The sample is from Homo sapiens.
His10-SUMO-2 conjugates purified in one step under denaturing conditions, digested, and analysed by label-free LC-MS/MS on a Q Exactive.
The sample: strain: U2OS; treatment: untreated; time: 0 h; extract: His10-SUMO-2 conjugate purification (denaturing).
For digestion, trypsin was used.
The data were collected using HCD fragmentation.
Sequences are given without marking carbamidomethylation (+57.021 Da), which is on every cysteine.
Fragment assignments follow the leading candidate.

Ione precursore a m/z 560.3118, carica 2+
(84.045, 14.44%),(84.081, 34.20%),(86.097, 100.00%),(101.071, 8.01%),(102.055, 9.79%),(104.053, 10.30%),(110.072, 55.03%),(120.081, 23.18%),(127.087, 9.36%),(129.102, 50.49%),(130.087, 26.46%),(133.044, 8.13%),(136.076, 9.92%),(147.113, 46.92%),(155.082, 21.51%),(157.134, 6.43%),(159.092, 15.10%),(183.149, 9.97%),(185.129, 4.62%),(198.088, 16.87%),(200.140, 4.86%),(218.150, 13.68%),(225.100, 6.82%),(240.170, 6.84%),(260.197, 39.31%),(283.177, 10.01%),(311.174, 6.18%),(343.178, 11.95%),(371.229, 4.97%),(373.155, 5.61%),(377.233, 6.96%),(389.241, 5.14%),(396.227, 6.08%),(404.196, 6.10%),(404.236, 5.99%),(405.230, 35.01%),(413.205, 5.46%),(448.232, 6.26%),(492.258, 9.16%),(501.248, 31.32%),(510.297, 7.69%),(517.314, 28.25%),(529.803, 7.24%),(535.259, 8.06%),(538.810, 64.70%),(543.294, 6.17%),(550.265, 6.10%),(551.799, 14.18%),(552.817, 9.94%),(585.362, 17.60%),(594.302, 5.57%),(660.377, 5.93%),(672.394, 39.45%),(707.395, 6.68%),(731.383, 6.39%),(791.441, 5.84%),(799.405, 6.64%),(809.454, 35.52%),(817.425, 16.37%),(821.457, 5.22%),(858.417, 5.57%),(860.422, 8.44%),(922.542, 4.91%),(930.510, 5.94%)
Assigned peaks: 84.045 Imm-E-H2O | 84.081 Imm-K-NH3 | 86.097 Imm-L/I | 102.055 Imm-E | 110.072 Imm-H | 129.102 y1-H2O | 130.087 y1-NH3 | 147.113 y1 | 198.088 b2 | 225.100 internal HS | 260.197 y2 | 283.177 a3 | 311.174 b3 | 371.229 y3-H2O | 389.241 y3 | 396.227 y7-H2O 2+ | 405.230 y7 2+ | 413.205 internal SPVE | 448.232 b4 | 510.297 y9 2+ | 535.259 b5 | 551.799 precursor-NH3 2+ | 585.362 y5 | 672.394 y6 | 731.383 b7 | 791.441 y7-H2O | 809.454 y7 | 860.422 b8 | 922.542 y8
Suggested sequence: [+43.0058]-GPIHSPVELK 99%
Mods: carbamylation on the N-terminus | Elemental formula: C50H82N14O15 | Bonds covered: 8 of 9 | Species: Homo sapiens | Order not fixed by the main ion series: P6-V7